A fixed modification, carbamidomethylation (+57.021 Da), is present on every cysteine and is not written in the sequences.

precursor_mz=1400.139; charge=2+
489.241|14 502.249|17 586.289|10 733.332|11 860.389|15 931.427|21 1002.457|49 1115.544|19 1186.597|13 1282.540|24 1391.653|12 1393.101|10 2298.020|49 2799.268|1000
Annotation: 2799.268: prec | 1002.457: y(9) | 2298.020: y(21) | 1282.540: b(12) | 931.427: y(8) | 1115.544: y(10) | 502.249: b(5) | 860.389: y(7) | 489.241: y(4) | 1186.597: y(11)
Sequence: TDVSVTYDSADQPYAAIAAQQDGQER
Reliability: 90%
Molecular formula: C117H179N33O47; Calculated mass: 2798.2631 Da; Matched intensity: 97%; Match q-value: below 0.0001; Protein's organism: Caulobacter vibrioides; Observed mass: 2798.263 Da

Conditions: Species: Caulobacter vibrioides NA1000. The sample: strain: NA1000; material: whole cells. The sample was digested using trypsin. Spectrometer: timsTOF Pro.